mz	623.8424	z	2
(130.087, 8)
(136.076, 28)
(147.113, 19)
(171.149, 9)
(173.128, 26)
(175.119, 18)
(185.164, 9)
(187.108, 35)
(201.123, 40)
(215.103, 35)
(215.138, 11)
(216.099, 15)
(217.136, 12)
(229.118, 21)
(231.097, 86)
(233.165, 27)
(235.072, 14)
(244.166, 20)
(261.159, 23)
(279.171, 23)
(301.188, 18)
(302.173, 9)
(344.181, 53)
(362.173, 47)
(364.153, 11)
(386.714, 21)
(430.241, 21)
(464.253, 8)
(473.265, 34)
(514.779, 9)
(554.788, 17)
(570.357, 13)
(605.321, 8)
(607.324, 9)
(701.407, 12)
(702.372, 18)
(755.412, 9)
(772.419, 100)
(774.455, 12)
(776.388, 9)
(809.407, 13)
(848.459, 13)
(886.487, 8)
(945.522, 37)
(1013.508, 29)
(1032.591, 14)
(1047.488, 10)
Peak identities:
147.113 → y1 +K
244.166 → y2 +P
570.357 → y5 +VNI
701.407 → y6 +M
848.459 → y7 +F
945.522 → y8 +P
473.265 → y8++
201.123 → b2 +SL
302.173 → b3 +T
776.388 → b7
130.087 → y1-NH3
514.779 → y9-H2O++
173.128 → a2
Interpretation: SLTPFMVNIPK
Probability correct: 0.99
Modified residues: none
Formula: C58H95N13O15S
Error: -7.1 ppm
Explained intensity: 24%
Bond coverage: 8 of 10
Protein: Dixin (Dixdc1, A0A9J7JKI6)
Taxon: Cricetulus griseus
Measured neutral mass: 1245.670 Da
Stretches of unproven order: S1-L2, N8-I9

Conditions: The sample is from Cricetulus griseus. Sample details: strain: CHO-K1 (monoclonal antibody producing); material: cells; medium: SFM-II; treatment: 37 °C (no shift). Digested with trypsin. The peptide ions were fragmented by HCD; the mass spectrometer was Orbitrap Eclipse.